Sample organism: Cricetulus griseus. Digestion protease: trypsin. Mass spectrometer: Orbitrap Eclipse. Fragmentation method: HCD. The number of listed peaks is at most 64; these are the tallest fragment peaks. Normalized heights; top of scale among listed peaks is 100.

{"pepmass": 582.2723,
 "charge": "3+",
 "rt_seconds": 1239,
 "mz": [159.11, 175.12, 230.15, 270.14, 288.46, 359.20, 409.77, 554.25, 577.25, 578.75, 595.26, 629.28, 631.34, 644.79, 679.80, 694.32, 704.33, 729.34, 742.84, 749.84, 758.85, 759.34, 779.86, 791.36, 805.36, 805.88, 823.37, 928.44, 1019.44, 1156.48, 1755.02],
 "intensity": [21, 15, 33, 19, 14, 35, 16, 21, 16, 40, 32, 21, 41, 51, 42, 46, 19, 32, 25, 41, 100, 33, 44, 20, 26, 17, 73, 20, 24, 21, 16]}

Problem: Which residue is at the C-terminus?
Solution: R, arginine.

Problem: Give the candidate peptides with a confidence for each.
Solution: VSTVTTHSNNSEEPSR (99%)

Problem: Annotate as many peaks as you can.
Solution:
| m/z | ion |
|---|---|
| 159.11 | a2 |
| 175.12 | y1 |
| 270.14 | b3-H2O |
| 359.20 | y3 |
| 578.75 | y10++ |
| 629.28 | y11++ |
| 679.80 | y12++ |
| 704.33 | y6 |
| 729.34 | y13++ |
| 779.86 | y14++ |
| 823.37 | y15++ |
| 1019.44 | y9 |
| 1156.48 | y10 |

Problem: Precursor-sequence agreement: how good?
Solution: Using the theoretical m/z of 582.2747, one obtains an error of -4.2 ppm.

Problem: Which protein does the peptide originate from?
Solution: Clusterin (Clu, G3HNJ3), residues 384 to 399.

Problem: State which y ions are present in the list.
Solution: y1, y3, y6, y9, y10, y11, y12, y13, y14 and y15.

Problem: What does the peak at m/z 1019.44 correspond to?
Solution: The identity of the m/z 1019.44 peak is y9: the last 9 residues (SNNSEEPSR), charge 1+.